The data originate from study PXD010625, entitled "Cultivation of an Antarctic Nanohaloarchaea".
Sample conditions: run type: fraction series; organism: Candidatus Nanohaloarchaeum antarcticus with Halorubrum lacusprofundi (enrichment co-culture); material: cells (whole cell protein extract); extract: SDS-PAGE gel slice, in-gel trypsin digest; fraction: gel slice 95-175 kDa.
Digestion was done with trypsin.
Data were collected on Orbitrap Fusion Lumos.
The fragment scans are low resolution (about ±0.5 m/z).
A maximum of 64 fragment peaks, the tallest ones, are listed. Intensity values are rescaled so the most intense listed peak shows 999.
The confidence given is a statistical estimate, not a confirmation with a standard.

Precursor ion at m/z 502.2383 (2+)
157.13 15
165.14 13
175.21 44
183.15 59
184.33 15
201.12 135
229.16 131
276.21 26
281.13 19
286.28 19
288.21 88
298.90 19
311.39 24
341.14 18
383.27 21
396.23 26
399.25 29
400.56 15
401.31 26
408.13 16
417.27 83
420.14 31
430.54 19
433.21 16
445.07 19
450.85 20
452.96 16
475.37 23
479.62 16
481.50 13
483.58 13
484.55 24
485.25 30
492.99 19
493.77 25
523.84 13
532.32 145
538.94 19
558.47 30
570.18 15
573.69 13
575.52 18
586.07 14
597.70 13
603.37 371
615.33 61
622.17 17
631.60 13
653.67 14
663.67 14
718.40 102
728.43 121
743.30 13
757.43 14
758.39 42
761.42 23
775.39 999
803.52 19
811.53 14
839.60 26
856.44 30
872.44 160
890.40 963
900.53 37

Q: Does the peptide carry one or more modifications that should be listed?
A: No reportable modification.

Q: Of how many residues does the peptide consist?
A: 9 residues long.

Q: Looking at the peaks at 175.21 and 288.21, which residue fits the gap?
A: The distance between the peaks is 113.00, which fits the residue mass of leucine or isoleucine (L/I), 113.08.

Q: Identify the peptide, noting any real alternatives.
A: LDGDADELR
Assignment confidence: 0.99

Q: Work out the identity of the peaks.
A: 175.21 [y1]; 288.21 [y2]; 417.27 [y3]; 532.32 [y4]; 603.37 [y5]; 718.40 [y6]; 775.39 [y7]; 890.40 [y8]; 229.16 [b2]; 401.31 [b4]; 399.25 [y3-H2O]; 758.39 [y7-NH3]; 872.44 [y8-H2O]; 383.27 [b4-H2O]; 201.12 [a2]

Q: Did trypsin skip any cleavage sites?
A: It has none.